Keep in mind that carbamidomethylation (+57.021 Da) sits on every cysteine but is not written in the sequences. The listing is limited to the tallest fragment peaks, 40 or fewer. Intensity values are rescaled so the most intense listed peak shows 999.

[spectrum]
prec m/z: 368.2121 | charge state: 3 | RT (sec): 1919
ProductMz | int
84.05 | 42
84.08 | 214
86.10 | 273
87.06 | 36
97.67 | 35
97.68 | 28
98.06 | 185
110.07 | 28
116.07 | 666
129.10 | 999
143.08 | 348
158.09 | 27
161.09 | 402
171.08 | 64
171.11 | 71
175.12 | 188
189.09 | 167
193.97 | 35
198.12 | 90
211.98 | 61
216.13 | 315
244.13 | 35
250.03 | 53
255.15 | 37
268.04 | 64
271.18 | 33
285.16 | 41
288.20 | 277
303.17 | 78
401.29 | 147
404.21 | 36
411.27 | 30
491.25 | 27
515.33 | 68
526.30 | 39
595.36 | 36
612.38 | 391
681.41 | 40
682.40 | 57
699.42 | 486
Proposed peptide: STSKSPNILR, confident, 99%
Formula: C46H83N15O16
Calculated mass: 1101.6142 Da
Precursor mass error: +0.2 ppm
Share of listed intensity explained: 56%
Cleavages seen: 7 of 9
Protein match: 3-methylcrotonoyl-coA carboxylase beta subunit, putative (LtaPh_1106200, A0A640KGP9)
Residues: 145-154
Protein's organism: Leishmania tarentolae
Precursor neutral mass: 1101.614 Da
Identified fragments:
* 699.42 = y6
* 161.09 = a2
* 612.38 = y5
* 216.13 = SK internal
* 288.20 = y2
* 86.10 = immonium L/I
* 84.08 = immonium K-NH3
* 175.12 = y1
* 189.09 = b2
* 401.29 = y3
* 198.12 = SK-H2O internal
* 303.17 = SKS internal
* 515.33 = y4
* 171.08 = b2-H2O
* 682.40 = y6-NH3
* 285.16 = SKS-H2O internal
* 681.41 = y6-H2O
* 404.21 = b4
* 595.36 = y5-NH3
* 87.06 = immonium N
* 271.18 = y2-NH3
* 491.25 = b5
* 158.09 = y1-NH3

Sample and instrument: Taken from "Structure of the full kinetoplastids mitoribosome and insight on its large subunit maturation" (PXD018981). The study covers Leishmania tarentolae and Trypanosoma cruzi cruzi. Enzyme: trypsin. Fragment spectra were generated by HCD and measured on Q Exactive.